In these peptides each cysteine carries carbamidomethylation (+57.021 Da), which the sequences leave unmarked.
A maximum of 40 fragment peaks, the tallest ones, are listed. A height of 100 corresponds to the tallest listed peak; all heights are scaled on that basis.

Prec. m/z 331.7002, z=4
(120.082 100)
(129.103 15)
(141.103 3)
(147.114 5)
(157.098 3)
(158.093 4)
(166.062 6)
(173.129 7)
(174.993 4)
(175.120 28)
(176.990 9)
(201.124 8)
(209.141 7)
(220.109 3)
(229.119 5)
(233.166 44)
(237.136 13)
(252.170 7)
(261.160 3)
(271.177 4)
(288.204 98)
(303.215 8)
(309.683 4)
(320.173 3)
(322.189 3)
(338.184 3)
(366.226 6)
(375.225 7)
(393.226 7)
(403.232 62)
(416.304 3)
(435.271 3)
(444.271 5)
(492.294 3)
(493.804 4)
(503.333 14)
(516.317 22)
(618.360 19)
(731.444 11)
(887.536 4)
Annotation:
- 158.093: y1-NH3
- 173.129: a2
- 175.120: y1
- 201.124: b2
- 252.170: y4^2+
- 303.215: y2
- 309.683: y5^2+
- 320.173: b3-H2O
- 338.184: b3
- 366.226: y6^2+
- 375.225: y10^3+
- 393.226: internal VHVG
- 416.304: y3
- 444.271: y8^2+
- 493.804: y9^2+
- 503.333: y4
- 618.360: y5
- 731.444: y6
- 887.536: y8
Interpretation: TVHVGVLDSLKR
Assignment confidence: secure
PTMs: none; Chemical formula: C58H102N18O17; Precursor error: +3.5 ppm; Matched intensity: 27%; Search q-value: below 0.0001

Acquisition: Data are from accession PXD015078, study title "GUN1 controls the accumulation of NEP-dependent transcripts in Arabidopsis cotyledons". Organism(s): Arabidopsis thaliana. Experimental condition: strain: Col-0; genotype: wild type; material: seedlings (cotyledons); treatment: none (no lincomycin); time: 6 days after sowing; extract: soluble protein fraction. The protease used was trypsin. Spectrometer: Q Exactive.